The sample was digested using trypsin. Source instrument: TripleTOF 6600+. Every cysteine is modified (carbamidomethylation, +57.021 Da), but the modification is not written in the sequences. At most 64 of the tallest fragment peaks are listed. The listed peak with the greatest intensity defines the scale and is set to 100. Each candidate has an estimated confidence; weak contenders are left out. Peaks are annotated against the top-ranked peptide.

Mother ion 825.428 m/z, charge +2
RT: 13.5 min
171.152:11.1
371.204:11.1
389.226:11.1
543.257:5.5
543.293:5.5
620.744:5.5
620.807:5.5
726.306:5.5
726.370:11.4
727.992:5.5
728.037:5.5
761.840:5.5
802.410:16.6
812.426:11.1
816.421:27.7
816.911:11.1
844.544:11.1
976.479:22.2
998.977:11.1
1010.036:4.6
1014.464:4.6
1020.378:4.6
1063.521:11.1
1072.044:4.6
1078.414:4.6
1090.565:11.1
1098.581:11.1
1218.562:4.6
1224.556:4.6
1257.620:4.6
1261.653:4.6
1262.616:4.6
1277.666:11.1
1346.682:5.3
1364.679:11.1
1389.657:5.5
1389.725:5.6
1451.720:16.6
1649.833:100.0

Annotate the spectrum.
171.152 is a(2) | 371.204 is y(3)-H2O | 726.370 is y(13)^2+ | 802.410 is y(6) | 816.421 is precursor-H2O^2+ | 816.911 is precursor-NH3^2+ | 976.479 is y(8) | 1098.581 is b(11) | 1261.653 is b(12) | 1277.666 is y(11) | 1346.682 is y(12)-H2O | 1364.679 is y(12) | 1389.725 is b(13) | 1451.720 is y(13)

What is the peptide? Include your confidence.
{"VVSSTSLSSHLYQNK": "confident"}

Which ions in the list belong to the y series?
y6, y8, y11, y12 and y13.

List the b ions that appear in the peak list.
b11, b12 and b13.